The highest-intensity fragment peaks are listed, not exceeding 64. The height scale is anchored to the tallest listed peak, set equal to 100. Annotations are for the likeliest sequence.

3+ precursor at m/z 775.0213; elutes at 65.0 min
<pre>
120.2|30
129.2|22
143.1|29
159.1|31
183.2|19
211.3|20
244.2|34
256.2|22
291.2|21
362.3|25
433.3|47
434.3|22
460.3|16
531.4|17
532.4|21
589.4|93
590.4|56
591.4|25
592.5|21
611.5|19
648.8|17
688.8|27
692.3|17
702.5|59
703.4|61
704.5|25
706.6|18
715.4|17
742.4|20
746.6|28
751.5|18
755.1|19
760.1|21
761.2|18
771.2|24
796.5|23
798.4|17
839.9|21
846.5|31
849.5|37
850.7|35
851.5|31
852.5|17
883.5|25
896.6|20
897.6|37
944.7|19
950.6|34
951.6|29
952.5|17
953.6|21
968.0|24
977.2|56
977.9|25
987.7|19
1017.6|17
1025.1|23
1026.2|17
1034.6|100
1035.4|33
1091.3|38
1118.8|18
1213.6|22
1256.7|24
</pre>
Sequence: no confident match
Neutral mass: 2322.042 Da

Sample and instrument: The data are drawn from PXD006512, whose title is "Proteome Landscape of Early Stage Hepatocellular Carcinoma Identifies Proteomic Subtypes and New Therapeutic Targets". This sample is of Homo sapiens origin. The sample was digested using trypsin. For these measurements the instrument was Orbitrap Fusion and fragmentation was done by HCD. The fragment scans are low resolution (about ±0.5 m/z).